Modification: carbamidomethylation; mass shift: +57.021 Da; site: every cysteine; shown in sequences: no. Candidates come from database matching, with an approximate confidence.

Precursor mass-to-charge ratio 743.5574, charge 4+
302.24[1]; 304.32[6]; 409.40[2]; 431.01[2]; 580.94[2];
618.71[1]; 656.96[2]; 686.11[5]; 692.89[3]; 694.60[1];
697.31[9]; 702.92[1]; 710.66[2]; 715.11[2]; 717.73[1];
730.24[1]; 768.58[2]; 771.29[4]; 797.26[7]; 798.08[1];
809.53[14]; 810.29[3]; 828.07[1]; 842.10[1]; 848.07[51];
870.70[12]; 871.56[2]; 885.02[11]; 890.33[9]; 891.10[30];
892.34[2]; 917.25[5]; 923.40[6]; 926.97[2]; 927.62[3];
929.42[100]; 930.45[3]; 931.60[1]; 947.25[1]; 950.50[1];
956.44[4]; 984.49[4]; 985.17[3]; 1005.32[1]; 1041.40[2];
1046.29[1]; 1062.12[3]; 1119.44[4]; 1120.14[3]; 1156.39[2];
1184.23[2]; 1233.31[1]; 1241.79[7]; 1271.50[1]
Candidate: DADEDDDDLDLFGDETEEDKKAADER - 99%
Mods: none
Calculated mass: 2970.2010 Da
Precursor mass error: -0.2 ppm
Bonds covered: 11 of 25
Measured neutral mass: 2970.200 Da
Order not fixed by the main ion series: D1-A2, D3-E4, G13-A22, A23-D24, E25-R26
Assignments:
ion	m/z
y2	304.32
y17+++	656.96
y20+++	771.29
y14++	797.26
y21+++	809.53
y22+++	848.07
y15++	870.70
y23-H2O+++	885.02
b24+++	890.33
y24+++	929.42
y17++	984.49
y18++	1041.40
b10	1119.44
b22++	1241.79

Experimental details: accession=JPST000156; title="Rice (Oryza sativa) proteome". Material from Oryza sativa was analysed. Conditions of this sample: material: undifferentiated cultured cells; extract: tryptic digest. Peptides were generated by digestion with trypsin. Instrument = LTQ Orbitrap. Fragment masses are of low resolution, good to about 0.5 m/z.